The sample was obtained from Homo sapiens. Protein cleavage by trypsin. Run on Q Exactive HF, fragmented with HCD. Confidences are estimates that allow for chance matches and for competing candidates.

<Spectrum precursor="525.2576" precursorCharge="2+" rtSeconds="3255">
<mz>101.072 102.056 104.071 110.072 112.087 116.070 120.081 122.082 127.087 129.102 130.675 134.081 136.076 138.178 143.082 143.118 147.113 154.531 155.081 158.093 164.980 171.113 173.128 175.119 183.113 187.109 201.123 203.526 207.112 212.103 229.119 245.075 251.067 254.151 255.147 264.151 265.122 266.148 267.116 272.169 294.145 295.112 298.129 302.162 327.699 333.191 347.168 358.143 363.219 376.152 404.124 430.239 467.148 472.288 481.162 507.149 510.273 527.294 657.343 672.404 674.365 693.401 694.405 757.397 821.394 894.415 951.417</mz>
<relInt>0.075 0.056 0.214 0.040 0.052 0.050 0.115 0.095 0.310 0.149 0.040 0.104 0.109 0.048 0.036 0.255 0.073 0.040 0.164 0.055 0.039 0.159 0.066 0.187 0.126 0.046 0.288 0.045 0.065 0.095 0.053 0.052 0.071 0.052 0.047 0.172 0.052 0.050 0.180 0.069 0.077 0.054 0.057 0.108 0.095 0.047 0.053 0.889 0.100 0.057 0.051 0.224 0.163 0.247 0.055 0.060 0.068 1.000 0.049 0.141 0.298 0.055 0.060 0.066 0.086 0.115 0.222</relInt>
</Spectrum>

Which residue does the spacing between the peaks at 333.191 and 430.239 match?
Spacing 97.048 -> proline (P), residue mass 97.053.

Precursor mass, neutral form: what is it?
It comes to 1048.501 Da, via (m/z − 1.00728) × 2.

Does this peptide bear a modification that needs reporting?
Yes. To report: oxidation on M3.

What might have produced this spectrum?
EVM[Oxidation]FPPGTR
Est. probability: 99%

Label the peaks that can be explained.
175.119 -> y1 +R; 333.191 -> y3 +GT; 430.239 -> y4 +P; 527.294 -> y5 +P; 264.151 -> y5++; 674.365 -> y6 +F; 821.394 -> y7 +M[Oxidation]; 229.119 -> b2 +EV; 376.152 -> b3 +M[Oxidation]; 158.093 -> y1-NH3; 207.112 -> y4-NH3++; 510.273 -> y5-NH3; 255.147 -> y5-H2O++; 657.343 -> y6-NH3; 757.397 -> y7-CH4SO; 358.143 -> b3-H2O; 102.056 -> a1; 201.123 -> a2; 127.087 -> internal PG-CO; 155.081 -> internal PG; 267.116 -> internal M[Oxidation]F-CO; 295.112 -> internal M[Oxidation]F; 112.087 -> immonium R-NH3; 120.081 -> immonium F

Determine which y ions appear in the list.
y1, y3, y4, y5, y6 and y7.

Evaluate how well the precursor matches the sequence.
-0.5 ppm, based on a calculated m/z of 525.2579.

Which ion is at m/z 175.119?
m/z 175.119: y1, the last residue (R), charge 1+.

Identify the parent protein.
RNA-binding protein Musashi homolog 2 (MSI2, Q96DH6), residues 189 to 197.